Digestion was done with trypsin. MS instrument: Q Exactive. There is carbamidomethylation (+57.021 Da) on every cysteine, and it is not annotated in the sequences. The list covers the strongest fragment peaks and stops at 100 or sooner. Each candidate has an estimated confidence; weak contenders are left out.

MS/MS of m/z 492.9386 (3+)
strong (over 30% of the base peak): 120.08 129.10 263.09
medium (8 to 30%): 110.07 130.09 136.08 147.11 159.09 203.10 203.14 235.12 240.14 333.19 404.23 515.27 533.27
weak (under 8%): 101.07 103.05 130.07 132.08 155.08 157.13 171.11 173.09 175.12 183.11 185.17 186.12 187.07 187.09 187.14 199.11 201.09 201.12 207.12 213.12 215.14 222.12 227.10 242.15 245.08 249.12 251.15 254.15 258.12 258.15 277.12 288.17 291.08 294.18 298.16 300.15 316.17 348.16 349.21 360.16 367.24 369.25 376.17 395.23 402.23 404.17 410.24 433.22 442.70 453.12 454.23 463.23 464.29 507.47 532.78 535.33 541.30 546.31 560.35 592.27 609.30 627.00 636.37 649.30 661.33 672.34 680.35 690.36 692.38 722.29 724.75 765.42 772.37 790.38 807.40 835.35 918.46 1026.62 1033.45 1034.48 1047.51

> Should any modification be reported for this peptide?
Negative.

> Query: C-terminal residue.
Lysine (K).

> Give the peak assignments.
147.11	y1
294.18	y2
464.29	y4
535.33	y5
636.37	y6
765.42	y7
532.78	y10^2+
201.09	b2
300.15	b3
129.10	y1-H2O
130.09	y1-NH3
395.23	b4-H2O
173.09	a2
242.15	int. AGL
120.08	imm. F

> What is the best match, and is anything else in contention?
EAVIADLETAGLFK [very high, 99%]
Likely also present: KEPTPHIDEQDFEAWK (4+), giving b2 258.15, y2 333.19, y3 404.23, y4 533.27, b6 690.36, b9 1047.51